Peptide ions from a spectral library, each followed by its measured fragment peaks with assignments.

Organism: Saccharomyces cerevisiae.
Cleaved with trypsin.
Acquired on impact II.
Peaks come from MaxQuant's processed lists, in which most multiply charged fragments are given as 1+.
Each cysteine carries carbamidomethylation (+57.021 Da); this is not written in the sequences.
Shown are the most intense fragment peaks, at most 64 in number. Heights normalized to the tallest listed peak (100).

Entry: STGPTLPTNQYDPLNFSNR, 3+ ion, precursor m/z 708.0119
228.142	6	?
234.122	5	?
244.167	9	?
260.044	7	?
279.150	6	?
311.140	4	?
339.160	8	?
342.178	20	?
361.181	8	?
376.188	8	y3
417.188	6	?
426.194	6	b5-H2O
441.226	4	?
441.246	8	?
451.504	4	?
471.078	4	?
481.065	7	?
490.248	4	?
499.242	5	?
521.270	9	?
523.263	6	y4
529.297	13	a6
535.258	6	?
539.277	16	b6-H2O
557.293	36	b6
565.828	5	?
566.787	6	?
604.279	6	?
605.982	5	?
637.306	19	y5
648.284	4	?
670.363	5	?
686.840	9	?
692.329	8	?
702.271	8	?
719.299	26	internal PTNQYD
750.386	6	y6
753.192	5	?
774.865	5	y13-NH3++
847.444	100	y7
878.459	5	?
886.456	6	?
946.029	9	?
962.470	31	y8
997.491	5	b10
1125.530	10	y9
1205.512	6	?
1235.575	8	y10-H2O
1316.723	18	?
1361.283	7	?
1367.636	8	y11
1373.653	6	?
1414.699	15	?
1429.809	16	?
1528.873	15	?
1536.895	5	?
1550.714	5	?
1565.739	59	y13
1675.944	48	?
1895.935	7	?
2003.113	7	?
2099.194	5	?
2101.153	12	?
2610.515	7	?
Est. probability: 99%

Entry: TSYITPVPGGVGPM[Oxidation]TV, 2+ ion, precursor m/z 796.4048
205.038	8	?
215.140	12	internal IT
234.124	9	?
240.069	7	?
244.095	12	?
245.093	11	internal PM[Oxidation]
249.125	8	?
249.159	11	internal YI-CO
251.103	11	internal SY
253.119	8	?
262.057	7	?
262.119	10	?
277.154	18	internal YI
280.168	8	?
302.117	17	internal GPM[Oxidation]
311.172	34	internal VPGG
324.157	10	a3
330.184	9	?
334.139	44	b3-H2O
334.189	12	?
336.180	14	?
340.200	12	?
352.152	78	b3
360.190	20	internal YIT-H2O
365.169	10	?
368.192	17	internal PGGVG
375.156	9	?
378.202	18	internal YIT
380.215	8	?
399.224	17	y4-CH4SO
403.163	10	internal GPM[Oxidation]T
407.200	10	?
437.238	20	a4
456.242	19	?
458.210	10	?
463.223	23	y4
465.228	16	b4
495.205	8	?
502.237	8	y5-H2O
503.236	10	?
507.294	18	internal PVPGGV
520.238	32	y5
520.288	11	?
522.252	10	?
530.256	8	?
548.276	27	b5-H2O
566.281	23	b5
612.277	15	?
612.320	9	?
619.318	11	y6
663.333	8	b6
695.305	7	?
744.394	9	b7-H2O
762.404	9	b7
766.402	17	?
767.410	25	?
812.406	9	y9-H2O
815.390	11	?
830.407	100	y9
926.447	8	?
961.501	11	?
1026.533	19	y11
1187.592	13	?
1663.808	11	?
Est. probability: 98%